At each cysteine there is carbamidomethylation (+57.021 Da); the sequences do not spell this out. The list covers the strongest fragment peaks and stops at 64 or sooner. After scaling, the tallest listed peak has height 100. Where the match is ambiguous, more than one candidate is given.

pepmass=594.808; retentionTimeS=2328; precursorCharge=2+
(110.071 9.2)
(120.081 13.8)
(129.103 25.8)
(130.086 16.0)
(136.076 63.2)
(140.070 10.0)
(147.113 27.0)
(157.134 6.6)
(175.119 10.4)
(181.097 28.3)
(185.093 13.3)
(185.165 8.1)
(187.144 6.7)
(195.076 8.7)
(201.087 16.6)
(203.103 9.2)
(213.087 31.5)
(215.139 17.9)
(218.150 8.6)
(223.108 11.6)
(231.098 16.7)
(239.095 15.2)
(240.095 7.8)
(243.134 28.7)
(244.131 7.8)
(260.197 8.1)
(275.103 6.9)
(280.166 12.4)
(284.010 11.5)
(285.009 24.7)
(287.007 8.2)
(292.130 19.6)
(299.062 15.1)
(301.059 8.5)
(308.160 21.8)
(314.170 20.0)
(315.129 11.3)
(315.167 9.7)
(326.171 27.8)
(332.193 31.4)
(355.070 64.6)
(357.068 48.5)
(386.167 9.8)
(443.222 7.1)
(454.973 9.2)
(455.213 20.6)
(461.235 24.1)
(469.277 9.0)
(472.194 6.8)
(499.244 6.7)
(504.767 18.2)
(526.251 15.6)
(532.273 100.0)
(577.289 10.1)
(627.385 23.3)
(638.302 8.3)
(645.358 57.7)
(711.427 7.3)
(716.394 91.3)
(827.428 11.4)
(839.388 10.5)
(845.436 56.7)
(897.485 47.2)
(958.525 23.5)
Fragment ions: 147.113: y1 +K; 218.150: y2 +A; 332.193: y3 +N; 461.235: y4 +E; 532.273: y5 +A; 645.358: y6 +I; 716.394: y7 +A; 845.436: y8 +E; 958.525: y9 +L; 231.098: b2 +ET; 129.103: y1-H2O; 130.086: y1-NH3; 315.167: y3-NH3; 443.222: y4-H2O; 827.428: y8-H2O; 213.087: b2-H2O; 326.171: b3-H2O; 455.213: b4-H2O; 526.251: b5-H2O; 203.103: a2; 187.144: int TL-CO; 201.087: int EA; 215.139: int TL; 243.134: int LE; 314.170: int LEA; 315.129: int AEN; 386.167: int AENA
Assignment: ETLEAIAENAK
Conf.: 99%
Alternatives: none in contention
Theoretical neutral mass: 1187.6034 Da
Matched intensity: 54%
Protein's organism: Homo sapiens
Neutral mass: 1187.601 Da
Residues whose order the peaks leave open: E1-T2

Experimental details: In terms of species, the sample is from Homo sapiens. The method of fragmentation was HCD.